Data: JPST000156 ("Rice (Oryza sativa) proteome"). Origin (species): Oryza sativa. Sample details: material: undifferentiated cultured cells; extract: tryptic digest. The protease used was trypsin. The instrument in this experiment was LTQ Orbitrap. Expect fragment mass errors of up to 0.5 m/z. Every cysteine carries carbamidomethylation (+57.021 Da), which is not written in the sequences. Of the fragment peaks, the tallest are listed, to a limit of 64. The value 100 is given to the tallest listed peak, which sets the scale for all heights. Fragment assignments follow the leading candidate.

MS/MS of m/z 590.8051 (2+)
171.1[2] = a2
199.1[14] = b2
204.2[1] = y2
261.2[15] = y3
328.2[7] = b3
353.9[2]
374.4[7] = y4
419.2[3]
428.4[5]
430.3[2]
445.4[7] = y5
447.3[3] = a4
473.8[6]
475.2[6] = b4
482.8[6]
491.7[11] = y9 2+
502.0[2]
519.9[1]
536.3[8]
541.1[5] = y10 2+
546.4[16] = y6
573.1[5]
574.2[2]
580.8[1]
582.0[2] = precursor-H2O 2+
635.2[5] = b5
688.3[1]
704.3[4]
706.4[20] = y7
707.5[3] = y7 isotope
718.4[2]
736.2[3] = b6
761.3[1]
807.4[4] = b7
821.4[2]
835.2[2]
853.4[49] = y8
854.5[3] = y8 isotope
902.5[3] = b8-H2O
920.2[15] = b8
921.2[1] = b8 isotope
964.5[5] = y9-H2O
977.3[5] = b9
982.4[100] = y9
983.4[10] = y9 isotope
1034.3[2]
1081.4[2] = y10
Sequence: VVEFCTALGGK
Assignment confidence: very high
Mods: only the fixed ones
Elemental formula: C52H85N13O16S
Theoretical neutral mass: 1179.5958 Da
Mass error: -0.1 ppm
Bond coverage: 9 of 10
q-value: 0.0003
Source protein: Acetyl-CoA carboxylase 2 (ACC2, B9FK36)
Protein positions: 122-132
Species: Oryza sativa
Observed mass: 1179.596 Da